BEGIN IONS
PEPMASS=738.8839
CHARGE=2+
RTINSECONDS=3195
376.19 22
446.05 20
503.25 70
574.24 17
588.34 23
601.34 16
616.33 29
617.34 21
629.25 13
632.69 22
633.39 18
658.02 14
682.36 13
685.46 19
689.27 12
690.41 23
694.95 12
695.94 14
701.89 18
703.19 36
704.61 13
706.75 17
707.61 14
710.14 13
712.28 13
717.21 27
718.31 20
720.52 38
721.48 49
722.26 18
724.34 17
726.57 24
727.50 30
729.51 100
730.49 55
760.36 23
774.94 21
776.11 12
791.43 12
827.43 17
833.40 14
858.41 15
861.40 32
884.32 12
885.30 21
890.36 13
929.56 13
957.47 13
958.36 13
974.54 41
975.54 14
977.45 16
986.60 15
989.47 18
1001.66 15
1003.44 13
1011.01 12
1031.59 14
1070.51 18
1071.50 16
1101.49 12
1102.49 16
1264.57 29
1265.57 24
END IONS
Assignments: 616.33 b5+; 717.21 b6+; 729.51 prec-H2O++; 760.36 y7+; 827.43 b7-H2O+; 861.40 y8+; 884.32 b8-H2O+; 885.30 b8-NH3+; 989.47 y9+ or b9+; 1102.49 b10+
Likeliest peptide: (ac)-MGTRQTKGSLAER
How sure: 90%
Other possibilities: nothing close
Elemental formula: C59H105N21O21S
Calculated mass: 1475.7515 Da
Precursor mass error: +1.2 ppm
Explained intensity: 21%
Bond coverage: 3 of 12
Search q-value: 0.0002
Protein: Leucine-rich repeat-containing protein 75A (Lrrc75a, Q7TSF4)
Location: 1-13
Neutral mass: 1475.753 Da
Stretches of unproven order: M1-Q5, K7-L10, A11-R13

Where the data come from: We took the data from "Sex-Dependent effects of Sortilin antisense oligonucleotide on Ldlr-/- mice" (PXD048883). Origin (species): Mus musculus. Experimental condition: material: aortic arch; genotype: Ldlr knockout; medium: high-fat diet; time: 15 weeks of treatment; treatment: control antisense oligonucleotide (ASO-CT). Digestion enzyme: trypsin. Recorded with CID fragmentation (instrument: Orbitrap Fusion Lumos). The fragment scans are low resolution (about ±0.5 m/z).